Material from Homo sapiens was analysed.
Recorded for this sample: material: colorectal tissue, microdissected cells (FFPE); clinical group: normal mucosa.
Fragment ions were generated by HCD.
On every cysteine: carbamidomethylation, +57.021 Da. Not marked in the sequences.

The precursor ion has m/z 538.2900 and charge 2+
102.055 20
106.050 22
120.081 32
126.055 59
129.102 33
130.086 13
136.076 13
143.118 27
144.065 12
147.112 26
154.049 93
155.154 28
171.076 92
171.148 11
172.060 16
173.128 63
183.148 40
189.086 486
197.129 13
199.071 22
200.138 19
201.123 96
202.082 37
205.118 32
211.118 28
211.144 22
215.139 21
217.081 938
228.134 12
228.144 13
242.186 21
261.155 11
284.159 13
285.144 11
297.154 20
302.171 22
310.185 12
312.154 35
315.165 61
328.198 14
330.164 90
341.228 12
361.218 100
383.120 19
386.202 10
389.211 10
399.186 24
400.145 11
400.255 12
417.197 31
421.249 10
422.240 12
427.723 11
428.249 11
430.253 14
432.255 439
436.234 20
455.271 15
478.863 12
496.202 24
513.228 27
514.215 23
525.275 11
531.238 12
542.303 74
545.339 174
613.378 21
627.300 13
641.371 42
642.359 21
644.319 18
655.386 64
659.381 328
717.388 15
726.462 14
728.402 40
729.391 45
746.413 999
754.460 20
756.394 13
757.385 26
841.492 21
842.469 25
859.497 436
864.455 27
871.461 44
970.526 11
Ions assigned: y1 = 106.050 | y2 = 205.118 | y3 = 361.218 | y4 = 432.255 | y5 = 545.339 | y6 = 659.381 | y7 = 746.413 | y8 = 859.497 | y8 2+ = 430.253 | b2 = 217.081 | b3 = 330.164 | b4 = 417.197 | b5 = 531.238 | b6 = 644.319 | b8 = 871.461 | b8 2+ = 436.234 | b9 = 970.526 | y6-H2O = 641.371 | y6-NH3 = 642.359 | y7-H2O = 728.402 | y7-NH3 = 729.391 | y8-H2O = 841.492 | y8-NH3 = 842.469 | y8-H2O 2+ = 421.249 | b2-H2O = 199.071 | b3-H2O = 312.154 | b4-H2O = 399.186 | b5-H2O = 513.228 | b5-NH3 = 514.215 | b6-NH3 = 627.300 | b8-NH3 2+ = 427.723 | a2 = 189.086 | a3 = 302.171 | IS-CO internal = 173.128 | NI-CO internal = 200.138 | IS internal = 201.123 | SN internal = 202.082 | NI internal = 228.134 | AR internal = 228.144 | ISN-H2O internal = 297.154 | ISN internal = 315.165 | IAR internal = 341.228 | SNIA internal = 386.202 | ISNI internal = 428.249 | NIAR internal = 455.271 | Imm-E = 102.055
Match: SEISNIARVS (confidence 99%)
Molecular formula: C44H78N14O17; Theoretical neutral mass: 1074.5669 Da; Explained intensity: 83%; Organism: Homo sapiens; Stretches of unproven order: S1-E2